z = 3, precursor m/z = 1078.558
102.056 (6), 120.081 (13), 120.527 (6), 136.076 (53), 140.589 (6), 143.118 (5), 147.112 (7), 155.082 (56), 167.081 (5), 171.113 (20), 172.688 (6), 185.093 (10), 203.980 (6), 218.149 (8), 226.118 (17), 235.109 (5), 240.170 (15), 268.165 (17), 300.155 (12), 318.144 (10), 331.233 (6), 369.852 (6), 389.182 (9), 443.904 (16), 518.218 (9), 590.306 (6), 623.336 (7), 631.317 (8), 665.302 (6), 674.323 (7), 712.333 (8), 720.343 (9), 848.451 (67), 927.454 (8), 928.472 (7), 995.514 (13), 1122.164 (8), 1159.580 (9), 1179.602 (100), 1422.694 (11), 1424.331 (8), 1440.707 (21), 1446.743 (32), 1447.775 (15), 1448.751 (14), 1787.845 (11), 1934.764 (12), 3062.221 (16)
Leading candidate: VAEFLETHPTVESIAYPGLPSFPQYELAK
How sure: good
Molecular formula: C152H225N33O45; Matched intensity: 72%; Precursor neutral mass: 3232.652 Da
Fragment ions: immonium E = 102.056; immonium F = 120.081; immonium Y = 136.076; a(2) = 143.118; y(1) = 147.112; internal PG = 155.082; internal PS-H2O = 167.081; b(2) = 171.113; internal PS = 185.093; y(2) = 218.149; internal PQ = 226.118; internal AY = 235.109; internal PGL = 268.165; b(3) = 300.155; internal YPG = 318.144; y(3) = 331.233; internal PQY = 389.182; y(10) 2+ = 590.306; y(5) = 623.336; y(7) = 848.451; b(8) = 927.454; y(8) = 995.514; y(10) = 1179.602; b(13)-H2O = 1422.694; b(13) = 1440.707; y(13) = 1446.743

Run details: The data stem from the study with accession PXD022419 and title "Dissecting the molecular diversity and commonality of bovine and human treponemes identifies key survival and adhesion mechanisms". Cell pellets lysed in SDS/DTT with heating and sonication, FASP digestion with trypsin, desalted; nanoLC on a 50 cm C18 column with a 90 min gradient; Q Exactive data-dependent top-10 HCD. The sample: material: cell pellet. enzyme=trypsin. Which instrument? Q Exactive.